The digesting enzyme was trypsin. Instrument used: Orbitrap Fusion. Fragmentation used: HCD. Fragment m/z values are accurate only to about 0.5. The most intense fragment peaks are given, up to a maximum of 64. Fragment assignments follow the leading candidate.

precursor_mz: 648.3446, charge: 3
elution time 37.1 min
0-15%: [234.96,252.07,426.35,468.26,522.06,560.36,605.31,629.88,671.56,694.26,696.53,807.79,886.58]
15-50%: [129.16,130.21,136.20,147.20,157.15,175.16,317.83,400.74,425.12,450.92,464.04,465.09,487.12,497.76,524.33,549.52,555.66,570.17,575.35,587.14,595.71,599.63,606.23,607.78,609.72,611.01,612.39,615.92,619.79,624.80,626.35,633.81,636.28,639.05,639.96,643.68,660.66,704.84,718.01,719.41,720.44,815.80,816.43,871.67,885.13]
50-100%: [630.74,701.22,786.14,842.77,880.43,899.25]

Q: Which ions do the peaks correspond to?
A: [(147.20, "y_1 +K"), (643.68, "y_11(2+)"), (701.22, "y_12(2+) +D"), (880.43, "y_15(2+) +QTE"), (607.78, "b_11(2+)"), (786.14, "b_14(2+) +RAE"), (842.77, "b_15(2+) +L"), (899.25, "b_16(2+) +I"), (129.16, "y_1-H2O"), (157.15, "a_2 or b_3(2+)")]

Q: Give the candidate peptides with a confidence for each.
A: ALQTEDRAEEARAELIK
P(correct): 99%
Not ruled out: none close